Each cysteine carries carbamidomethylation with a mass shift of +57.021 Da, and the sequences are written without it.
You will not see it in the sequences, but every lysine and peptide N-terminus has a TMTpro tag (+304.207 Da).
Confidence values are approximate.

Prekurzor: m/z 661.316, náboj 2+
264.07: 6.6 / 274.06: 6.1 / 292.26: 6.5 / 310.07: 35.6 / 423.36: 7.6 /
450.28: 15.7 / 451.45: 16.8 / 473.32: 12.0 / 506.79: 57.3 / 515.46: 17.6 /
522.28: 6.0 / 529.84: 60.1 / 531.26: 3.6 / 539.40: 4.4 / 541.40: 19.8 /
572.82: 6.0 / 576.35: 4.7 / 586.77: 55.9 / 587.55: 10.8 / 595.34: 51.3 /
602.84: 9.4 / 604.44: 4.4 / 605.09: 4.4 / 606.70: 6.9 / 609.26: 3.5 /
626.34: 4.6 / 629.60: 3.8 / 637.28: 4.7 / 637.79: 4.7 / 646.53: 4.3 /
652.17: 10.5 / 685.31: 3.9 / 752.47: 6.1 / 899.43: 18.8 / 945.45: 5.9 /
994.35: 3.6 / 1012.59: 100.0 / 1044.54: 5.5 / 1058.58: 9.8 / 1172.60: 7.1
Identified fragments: 310.07 = y2 | 423.36 = y3 | 473.32 = b2-NH3 | 609.26 = a3 | 637.28 = b3 | 652.17 = precursor-H2O++ | 685.31 = y5 | 752.47 = b4 | 899.43 = b5 | 1012.59 = b6 | 1172.60 = b7
Best hit: QGFDFLCM
Estimated probability: 99%
Other candidates: -
Modified residues: only the fixed ones
Molecular formula: C53[13C]7H89N11[15N]2O16S2
Calculated monoisotopic mass: 1320.6167 Da
Cleavages seen: 5 of 7
Neutral mass: 1320.617 Da
Peptide ends: one end was not made by the enzyme
Order taken from the database: Q1-F3

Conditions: The biological material was derived from Mus musculus. The sample: material: retina; mixed conditions: nine mouse strains at 4, 12 and 18 months, both sexes, plus pooled carrier channel. The digestion used trypsin. Spectra from Orbitrap Eclipse, fragmentation method CID. Fragment tolerance: 0.5 m/z.